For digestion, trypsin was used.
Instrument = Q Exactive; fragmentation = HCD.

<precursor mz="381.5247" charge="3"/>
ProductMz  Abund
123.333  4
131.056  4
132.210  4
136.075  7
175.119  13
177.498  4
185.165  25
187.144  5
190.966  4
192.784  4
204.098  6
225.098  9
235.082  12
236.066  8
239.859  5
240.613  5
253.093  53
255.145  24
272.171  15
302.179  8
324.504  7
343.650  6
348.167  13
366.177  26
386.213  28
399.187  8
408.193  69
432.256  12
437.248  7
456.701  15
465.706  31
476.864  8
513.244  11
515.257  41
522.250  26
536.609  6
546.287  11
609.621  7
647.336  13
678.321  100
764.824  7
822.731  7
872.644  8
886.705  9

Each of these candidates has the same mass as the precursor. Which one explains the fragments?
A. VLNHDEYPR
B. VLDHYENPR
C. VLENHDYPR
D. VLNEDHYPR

Option B, VLDHYENPR. b and y ions matched: 4 for A, 8 for B, 4 for C and 4 for D.

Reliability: firm
What each peak is:
y1 175.119
y2 272.171
y3 386.213
y4 515.257
y5 678.321
y6++ 408.193
y7++ 465.706
y8++ 522.250
y2-NH3 255.145
y6-H2O++ 399.187
y7-H2O++ 456.701
y8-H2O++ 513.244
a2 185.165
int(DH-CO) 225.098
int(DH) 253.093
int(LDH) 366.177
imm(Y) 136.075